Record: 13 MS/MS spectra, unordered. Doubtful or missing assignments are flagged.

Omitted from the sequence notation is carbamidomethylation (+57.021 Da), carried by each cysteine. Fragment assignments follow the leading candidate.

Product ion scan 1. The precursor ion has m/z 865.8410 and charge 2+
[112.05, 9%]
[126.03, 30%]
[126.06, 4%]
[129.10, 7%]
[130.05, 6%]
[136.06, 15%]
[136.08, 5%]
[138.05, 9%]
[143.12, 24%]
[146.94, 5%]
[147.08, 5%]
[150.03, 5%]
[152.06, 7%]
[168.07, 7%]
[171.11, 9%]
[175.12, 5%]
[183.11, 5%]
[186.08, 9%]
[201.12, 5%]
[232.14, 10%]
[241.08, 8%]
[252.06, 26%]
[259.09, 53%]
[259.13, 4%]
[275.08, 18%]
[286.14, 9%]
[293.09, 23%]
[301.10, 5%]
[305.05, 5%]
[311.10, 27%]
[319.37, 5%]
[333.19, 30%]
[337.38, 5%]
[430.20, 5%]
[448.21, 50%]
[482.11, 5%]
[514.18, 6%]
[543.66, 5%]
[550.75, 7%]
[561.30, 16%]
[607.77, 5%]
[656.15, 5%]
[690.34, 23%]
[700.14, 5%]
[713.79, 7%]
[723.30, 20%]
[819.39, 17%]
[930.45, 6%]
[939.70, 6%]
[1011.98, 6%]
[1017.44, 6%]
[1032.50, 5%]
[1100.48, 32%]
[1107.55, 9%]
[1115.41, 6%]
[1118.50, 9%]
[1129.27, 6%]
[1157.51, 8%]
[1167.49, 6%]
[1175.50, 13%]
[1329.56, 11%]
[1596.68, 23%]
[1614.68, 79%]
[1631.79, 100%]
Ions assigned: y(1) +R (175.12) | y(2) +G (232.14) | y(3) +T (333.19) | y(4) +D (448.21) | y(5) +I (561.30) | y(6) +E (690.34) | y(7) +E (819.39) | b(2) +GL (171.11) | b(3) +D (286.14) | y(9)-H3PO4 (1017.44) | y(10)-H3PO4 (1118.50) | a(2) (143.12)
Ranking: {"GLDDGGTS[Phospho]EEEIDTGR": "95%"}

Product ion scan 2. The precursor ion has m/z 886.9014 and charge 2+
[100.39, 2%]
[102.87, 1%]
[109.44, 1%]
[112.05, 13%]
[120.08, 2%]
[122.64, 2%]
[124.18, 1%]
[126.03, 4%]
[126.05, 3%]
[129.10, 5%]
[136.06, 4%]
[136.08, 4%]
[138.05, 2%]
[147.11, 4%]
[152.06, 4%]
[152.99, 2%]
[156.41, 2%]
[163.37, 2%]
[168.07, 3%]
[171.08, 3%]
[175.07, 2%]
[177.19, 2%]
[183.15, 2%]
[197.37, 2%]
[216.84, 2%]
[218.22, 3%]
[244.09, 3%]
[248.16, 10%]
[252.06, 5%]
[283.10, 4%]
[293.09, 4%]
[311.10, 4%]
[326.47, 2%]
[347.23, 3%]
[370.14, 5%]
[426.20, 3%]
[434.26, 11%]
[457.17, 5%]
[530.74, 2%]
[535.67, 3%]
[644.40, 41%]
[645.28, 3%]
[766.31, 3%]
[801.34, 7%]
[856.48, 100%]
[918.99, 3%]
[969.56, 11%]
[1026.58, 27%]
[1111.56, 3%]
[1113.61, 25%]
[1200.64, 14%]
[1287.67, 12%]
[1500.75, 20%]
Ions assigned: y(1) +K (147.11) | y(2) +T (248.16) | y(3) +V (347.23) | y(4) +S (434.26) | y(6) +PL (644.40) | y(8) +PD (856.48) | y(9) +L (969.56) | y(10) +G (1026.58) | y(11) +S (1113.61) | y(12) +S (1200.64) | y(13) +S (1287.67) | b(2) +SS (175.07) | y(1)-H2O (129.10) | y(16)-H3PO4 (1500.75) | b(3)-H3PO4 (244.09)
Ranking: {"SSS[Phospho]GSSSSGLPDPLSVTK": "75%", "SSSGS[Phospho]SSSGLPDPLSVTK": "25%"}

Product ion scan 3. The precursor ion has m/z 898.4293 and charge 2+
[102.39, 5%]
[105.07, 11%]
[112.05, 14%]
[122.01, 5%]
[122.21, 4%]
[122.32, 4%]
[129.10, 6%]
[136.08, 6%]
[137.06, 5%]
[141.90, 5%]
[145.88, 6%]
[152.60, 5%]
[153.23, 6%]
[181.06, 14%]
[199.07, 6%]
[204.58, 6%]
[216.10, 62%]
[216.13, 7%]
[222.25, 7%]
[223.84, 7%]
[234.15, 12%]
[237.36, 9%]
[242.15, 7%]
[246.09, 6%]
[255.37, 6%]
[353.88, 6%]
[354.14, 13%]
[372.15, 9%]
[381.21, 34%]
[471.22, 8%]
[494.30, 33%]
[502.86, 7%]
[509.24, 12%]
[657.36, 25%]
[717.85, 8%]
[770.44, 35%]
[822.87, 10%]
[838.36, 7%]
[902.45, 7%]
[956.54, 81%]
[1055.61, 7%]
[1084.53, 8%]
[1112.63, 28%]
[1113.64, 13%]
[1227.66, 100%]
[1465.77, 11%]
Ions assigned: y(2) +SK (234.15) | y(3) +F (381.21) | y(4) +L (494.30) | y(5) +Y (657.36) | y(6) +L (770.44) | y(8) +SV (956.54) | y(9) +V (1055.61) | y(10) +G (1112.63) | y(11) +D (1227.66) | b(2) +SQ (216.10) | y(1)-H2O (129.10) | y(2)-H2O (216.13) | b(2)-NH3 (199.07) | b(4)-H3PO4 (372.15) | b(5)-H3PO4 (471.22) | immonium Y (136.08)
Ranking: {"SQS[Phospho]SVDGVSVLYLFSK": "60%", "SQSS[Phospho]VDGVSVLYLFSK": "35%"}

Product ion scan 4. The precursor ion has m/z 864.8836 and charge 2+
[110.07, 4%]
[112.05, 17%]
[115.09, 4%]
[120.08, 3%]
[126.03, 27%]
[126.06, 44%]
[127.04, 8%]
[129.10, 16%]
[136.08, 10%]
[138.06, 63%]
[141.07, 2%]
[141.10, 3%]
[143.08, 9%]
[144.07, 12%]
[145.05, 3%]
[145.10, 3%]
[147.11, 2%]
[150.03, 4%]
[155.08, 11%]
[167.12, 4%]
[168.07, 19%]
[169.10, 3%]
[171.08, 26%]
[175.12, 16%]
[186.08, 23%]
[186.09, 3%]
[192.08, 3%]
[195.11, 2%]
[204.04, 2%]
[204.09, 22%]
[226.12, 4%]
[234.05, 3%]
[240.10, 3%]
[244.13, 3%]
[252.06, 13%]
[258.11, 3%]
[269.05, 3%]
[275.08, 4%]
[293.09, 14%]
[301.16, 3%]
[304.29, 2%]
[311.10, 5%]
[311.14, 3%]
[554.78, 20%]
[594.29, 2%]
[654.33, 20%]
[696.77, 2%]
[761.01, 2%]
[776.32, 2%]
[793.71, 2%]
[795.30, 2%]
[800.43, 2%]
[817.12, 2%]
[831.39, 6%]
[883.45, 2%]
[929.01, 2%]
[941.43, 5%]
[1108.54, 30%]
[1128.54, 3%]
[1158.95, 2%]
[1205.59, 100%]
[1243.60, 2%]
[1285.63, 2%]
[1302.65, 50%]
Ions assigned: y(1) +R (175.12) | y(5) (654.33) | y(9) (1108.54) | y(9)++ (554.78) | y(10) +P (1205.59) | y(11) +P (1302.65) | b(2) +S[Phospho]T (269.05) | y(10)-H2O++ (594.29) | y(11)-NH3 (1285.63) | b(2)-H3PO4 (171.08) | b(3)-H3PO4 (258.11) | immonium H (110.07)
Ranking: {"S[Phospho]TSAPPPELDHNLDR": "75%", "ST[Phospho]SAPPPELDHNLDR": "20%"}

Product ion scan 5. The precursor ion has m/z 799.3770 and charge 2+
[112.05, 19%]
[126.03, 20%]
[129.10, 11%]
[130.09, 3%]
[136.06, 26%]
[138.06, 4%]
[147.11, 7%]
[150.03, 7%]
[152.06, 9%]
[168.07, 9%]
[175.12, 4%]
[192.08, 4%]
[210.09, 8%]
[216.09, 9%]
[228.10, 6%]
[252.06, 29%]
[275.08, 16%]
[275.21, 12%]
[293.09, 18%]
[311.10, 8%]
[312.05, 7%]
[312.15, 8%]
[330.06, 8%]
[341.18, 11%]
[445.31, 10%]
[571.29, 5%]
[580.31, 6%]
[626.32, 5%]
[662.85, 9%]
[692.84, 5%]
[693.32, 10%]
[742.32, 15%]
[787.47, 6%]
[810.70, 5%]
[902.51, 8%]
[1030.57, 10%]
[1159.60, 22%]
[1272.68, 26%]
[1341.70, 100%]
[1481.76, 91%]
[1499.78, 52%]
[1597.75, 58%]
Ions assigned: y(1) +K (147.11) | y(2) +K (275.21) | y(4) +GI (445.31) | y(7) +NLD (787.47) | y(8) +D (902.51) | y(9) +Q (1030.57) | y(10) +E (1159.60) | y(10)++ (580.31) | y(11) +I (1272.68) | y(1)-H2O (129.10) | y(1)-NH3 (130.09) | y(10)-H2O++ (571.29) | y(12)-H3PO4 (1341.70) | b(3)-H3PO4 (228.10) | b(4)-H3PO4 (341.18) | precursor (1597.75)
Ranking: {"ASS[Phospho]IEQDNLDGIKK": "55%", "AS[Phospho]SIEQDNLDGIKK": "45%"}

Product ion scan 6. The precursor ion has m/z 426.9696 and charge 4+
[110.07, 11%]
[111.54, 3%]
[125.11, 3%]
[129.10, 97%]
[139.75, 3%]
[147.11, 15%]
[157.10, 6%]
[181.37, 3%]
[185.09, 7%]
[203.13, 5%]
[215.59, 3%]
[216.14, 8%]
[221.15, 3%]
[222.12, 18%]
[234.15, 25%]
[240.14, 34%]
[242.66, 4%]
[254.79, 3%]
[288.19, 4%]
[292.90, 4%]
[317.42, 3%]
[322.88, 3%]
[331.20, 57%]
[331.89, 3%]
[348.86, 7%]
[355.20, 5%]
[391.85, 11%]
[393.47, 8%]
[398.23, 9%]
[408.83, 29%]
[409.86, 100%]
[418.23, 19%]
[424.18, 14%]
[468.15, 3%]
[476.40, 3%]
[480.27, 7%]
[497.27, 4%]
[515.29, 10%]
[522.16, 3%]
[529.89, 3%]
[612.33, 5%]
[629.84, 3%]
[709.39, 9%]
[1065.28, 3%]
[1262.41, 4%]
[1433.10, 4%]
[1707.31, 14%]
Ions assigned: y(1) +K (147.11) | y(2) +S (234.15) | y(3) +P (331.20) | y(4) +S (418.23) | y(5) +P (515.29) | y(6) +P (612.33) | y(7) +P (709.39) | y(7)++ (355.20) | y(1)-H2O (129.10) | y(2)-H2O (216.14) | y(3)-H2O++ (157.10) | y(5)-H2O (497.27) | b(2)-H2O (240.14) | b(4)-H2O (522.16)
Ranking: {"EKS[Phospho]DLSKKPPPSPSK": "80%", "EKSDLS[Phospho]KKPPPSPSK": "20%"}

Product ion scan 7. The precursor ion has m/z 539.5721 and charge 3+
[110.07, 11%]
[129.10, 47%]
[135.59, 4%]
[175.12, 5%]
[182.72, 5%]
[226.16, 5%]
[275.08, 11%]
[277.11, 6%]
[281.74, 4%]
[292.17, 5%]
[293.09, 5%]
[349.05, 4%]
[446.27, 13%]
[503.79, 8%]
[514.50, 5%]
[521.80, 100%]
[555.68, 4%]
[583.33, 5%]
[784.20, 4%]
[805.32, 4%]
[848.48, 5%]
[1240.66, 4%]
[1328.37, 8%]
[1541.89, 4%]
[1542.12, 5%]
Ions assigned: y(1) +R (175.12) | y(4) +GTL (446.27) | y(5) +H (583.33) | y(5)++ (292.17) | y(8)-H3PO4 (848.48) | immonium H (110.07)
Ranking: {"KSKS[Phospho]CPS[Phospho]VHGTLR": "45%", "KS[Phospho]KSCPS[Phospho]VHGTLR": "40%", "KS[Phospho]KS[Phospho]CPSVHGTLR": "5%"}

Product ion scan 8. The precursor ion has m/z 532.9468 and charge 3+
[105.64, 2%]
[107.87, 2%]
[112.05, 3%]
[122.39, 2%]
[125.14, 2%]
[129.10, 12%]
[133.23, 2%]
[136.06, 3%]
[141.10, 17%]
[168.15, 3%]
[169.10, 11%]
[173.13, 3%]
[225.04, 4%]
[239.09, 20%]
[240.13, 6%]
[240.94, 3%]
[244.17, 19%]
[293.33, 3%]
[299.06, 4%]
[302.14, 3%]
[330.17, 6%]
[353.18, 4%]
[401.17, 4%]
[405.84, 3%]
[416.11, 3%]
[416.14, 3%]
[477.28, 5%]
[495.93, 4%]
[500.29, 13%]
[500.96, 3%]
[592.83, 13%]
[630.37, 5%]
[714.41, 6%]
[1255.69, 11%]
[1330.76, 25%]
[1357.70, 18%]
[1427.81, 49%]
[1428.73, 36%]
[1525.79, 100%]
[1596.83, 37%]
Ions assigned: y(2) +PK (244.17) | y(11) (1357.70) | y(12) +A (1428.73) | y(13) +P (1525.79) | b(2) +AP (169.10) | b(3) +A (240.13) | y(1)-H2O (129.10) | y(11)-H3PO4++ (630.37) | y(12)-H3PO4 (1330.76) | y(13)-H3PO4 (1427.81) | y(13)-H3PO4++ (714.41) | b(12)-H3PO4 (1255.69) | a(2) (141.10) | precursor-H3PO4+++ (500.29) | precursor (1596.83)
Ranking: {"APALQTHTRPLS[Phospho]PK": "80%", "APALQT[Phospho]HTRPLSPK": "5%"}

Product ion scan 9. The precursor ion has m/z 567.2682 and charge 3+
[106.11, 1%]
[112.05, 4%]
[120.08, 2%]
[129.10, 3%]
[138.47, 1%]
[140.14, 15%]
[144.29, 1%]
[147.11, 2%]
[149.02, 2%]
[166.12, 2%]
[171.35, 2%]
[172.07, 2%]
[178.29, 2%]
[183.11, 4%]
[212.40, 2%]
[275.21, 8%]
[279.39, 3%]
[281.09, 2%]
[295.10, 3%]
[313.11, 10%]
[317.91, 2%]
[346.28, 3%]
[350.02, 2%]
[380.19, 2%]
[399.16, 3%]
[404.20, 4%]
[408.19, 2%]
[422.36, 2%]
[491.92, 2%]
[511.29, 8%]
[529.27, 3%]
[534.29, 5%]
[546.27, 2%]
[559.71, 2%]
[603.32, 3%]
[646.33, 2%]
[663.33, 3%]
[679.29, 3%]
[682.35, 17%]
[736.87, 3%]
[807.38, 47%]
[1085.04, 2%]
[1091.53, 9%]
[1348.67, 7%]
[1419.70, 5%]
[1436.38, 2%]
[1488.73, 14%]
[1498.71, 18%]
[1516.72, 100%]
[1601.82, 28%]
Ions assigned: y(1) +K (147.11) | y(2) +K (275.21) | y(5) +GSD (534.29) | y(6) +E (663.33) | y(8) +GS (807.38) | y(8)++ (404.20) | y(11) +GNI (1091.53) | y(11)++ (546.27) | y(13)++ +SI (646.33) | y(14) +G (1348.67) | y(15) +A (1419.70) | b(2) +LS[Phospho] (281.09) | y(1)-H2O (129.10) | y(16)-H3PO4 (1488.73) | b(2)-H3PO4 (183.11) | b(6)-H3PO4 (511.29) | b(8)-H3PO4 (682.35)
Ranking: {"LS[Phospho]AGSIGNIGSEGSDKK": "99%"}

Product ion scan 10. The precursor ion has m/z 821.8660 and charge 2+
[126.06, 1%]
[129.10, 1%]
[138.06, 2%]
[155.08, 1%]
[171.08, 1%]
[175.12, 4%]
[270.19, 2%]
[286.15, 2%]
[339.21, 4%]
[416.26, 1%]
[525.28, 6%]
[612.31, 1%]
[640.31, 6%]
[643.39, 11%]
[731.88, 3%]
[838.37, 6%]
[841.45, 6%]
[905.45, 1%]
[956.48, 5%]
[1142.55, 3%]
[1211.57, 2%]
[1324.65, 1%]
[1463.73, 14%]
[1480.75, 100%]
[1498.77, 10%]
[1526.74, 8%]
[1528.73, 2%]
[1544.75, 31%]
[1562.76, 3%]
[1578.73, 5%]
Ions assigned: y(1) +R (175.12) | y(3) +LQ (416.26) | y(5) +QV (643.39) | y(7) +M[Oxidation]D (905.45) | b(2) +RI (270.19) | y(2)-NH3 (286.15) | y(7)-CH4SO (841.45) | y(8)-CH4SO (956.48) | y(10)-CH4SO (1142.55) | b(3)-H3PO4 (339.21) | b(5)-H3PO4 (525.28) | b(6)-H3PO4 (640.31)
Ranking: {"RIS[Phospho]ADDM[Oxidation]DQVLQR": "90%"}

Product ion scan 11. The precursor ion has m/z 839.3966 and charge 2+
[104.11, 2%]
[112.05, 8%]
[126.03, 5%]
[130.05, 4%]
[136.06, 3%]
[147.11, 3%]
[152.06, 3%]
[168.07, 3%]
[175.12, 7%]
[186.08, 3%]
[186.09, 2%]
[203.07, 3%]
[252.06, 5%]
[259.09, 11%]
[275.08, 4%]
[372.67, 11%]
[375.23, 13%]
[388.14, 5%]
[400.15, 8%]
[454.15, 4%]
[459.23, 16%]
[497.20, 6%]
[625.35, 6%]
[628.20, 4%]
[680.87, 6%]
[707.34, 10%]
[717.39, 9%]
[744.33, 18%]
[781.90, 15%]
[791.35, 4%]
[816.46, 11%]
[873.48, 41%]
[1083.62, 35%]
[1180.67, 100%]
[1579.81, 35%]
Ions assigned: y(1) +R (175.12) | y(3) +SL (375.23) | y(6) +DNI (717.39) | y(7) +V (816.46) | y(8) +G (873.48) | y(10) +PL (1083.62) | y(11) +P (1180.67) | b(2) +SD (203.07) | y(12)-H3PO4++ (625.35) | b(4)-H3PO4 (400.15) | b(5)-H3PO4 (497.20) | b(7)-H3PO4 (707.34)
Ranking: {"SDQS[Phospho]PPLGVDNISLR": "99%"}

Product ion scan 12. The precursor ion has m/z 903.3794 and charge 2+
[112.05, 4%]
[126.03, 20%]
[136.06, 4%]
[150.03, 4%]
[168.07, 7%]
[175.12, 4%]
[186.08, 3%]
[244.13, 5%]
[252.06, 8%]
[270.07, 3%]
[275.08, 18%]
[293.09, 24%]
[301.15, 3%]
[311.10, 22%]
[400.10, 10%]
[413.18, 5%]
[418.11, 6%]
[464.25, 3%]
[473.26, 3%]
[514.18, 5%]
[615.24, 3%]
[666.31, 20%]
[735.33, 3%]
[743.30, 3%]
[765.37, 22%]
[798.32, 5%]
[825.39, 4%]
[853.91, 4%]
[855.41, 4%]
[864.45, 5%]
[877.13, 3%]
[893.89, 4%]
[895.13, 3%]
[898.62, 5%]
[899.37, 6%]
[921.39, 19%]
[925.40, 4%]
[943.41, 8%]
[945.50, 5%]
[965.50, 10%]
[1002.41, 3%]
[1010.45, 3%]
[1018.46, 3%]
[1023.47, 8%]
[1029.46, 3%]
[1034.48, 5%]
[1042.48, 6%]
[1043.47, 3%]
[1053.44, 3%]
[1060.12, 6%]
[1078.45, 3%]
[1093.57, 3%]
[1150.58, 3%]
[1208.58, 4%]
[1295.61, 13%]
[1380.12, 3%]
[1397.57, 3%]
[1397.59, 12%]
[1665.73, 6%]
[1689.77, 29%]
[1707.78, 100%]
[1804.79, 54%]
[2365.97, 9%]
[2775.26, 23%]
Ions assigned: y(1) +R (175.12) | y(4) +TTS (464.25) | y(6) +SD (666.31) | y(7) +V (765.37) | y(8) +V (864.45) | y(9) +T (965.50) | y(10) +Q (1093.57) | y(11) +D (1208.58) | y(12) +S (1295.61) | b(6)-H3PO4 (413.18) | b(8)-H3PO4 (615.24) | b(9)-H3PO4 (743.30) | b(11)-H3PO4 (943.41) | b(12)-H3PO4 (1042.48)
Ranking: {"GST[Phospho]GGASDQTVVSDTTSR": "60%", "GS[Phospho]TGGASDQTVVSDTTSR": "35%"}

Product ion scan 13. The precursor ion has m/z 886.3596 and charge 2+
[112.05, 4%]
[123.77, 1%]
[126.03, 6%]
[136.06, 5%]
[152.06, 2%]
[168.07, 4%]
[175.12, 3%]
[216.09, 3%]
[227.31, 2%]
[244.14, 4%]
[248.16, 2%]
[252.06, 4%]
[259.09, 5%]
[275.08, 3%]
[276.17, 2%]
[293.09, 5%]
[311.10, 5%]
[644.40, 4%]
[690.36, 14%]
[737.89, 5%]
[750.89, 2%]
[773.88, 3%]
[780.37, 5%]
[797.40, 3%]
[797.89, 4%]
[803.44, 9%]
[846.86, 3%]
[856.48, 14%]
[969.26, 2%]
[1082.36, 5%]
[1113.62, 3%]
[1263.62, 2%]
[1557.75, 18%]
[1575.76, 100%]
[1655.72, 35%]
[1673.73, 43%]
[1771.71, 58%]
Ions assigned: y(1) +R (175.12) | y(2) +T (276.17) | y(6) (690.36) | y(7) +I (803.44) | b(2) +RS (244.14) | b(7) (969.26) | b(8) +I (1082.36) | y(11)-H3PO4 (1263.62) | precursor (1771.71)
Ranking: {"RSS[Phospho]S[Phospho]FEDIPSMVTR": "70%", "RS[Phospho]SS[Phospho]FEDIPSMVTR": "10%", "RS[Phospho]S[Phospho]SFEDIPSMVTR": "5%"}

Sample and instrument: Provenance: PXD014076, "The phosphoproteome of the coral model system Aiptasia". The sample was sourced from Exaiptasia diaphana. Urea lysis, FASP trypsin/Lys-C digestion, high pH reversed-phase fractionation, TiO2 phosphopeptide enrichment, nanoLC on C18 with Q Exactive HF (DDA) or Orbitrap Fusion Lumos (DIA). Proteins were digested with trypsin. Charge deconvolution was applied to those fragments whose charge was readable.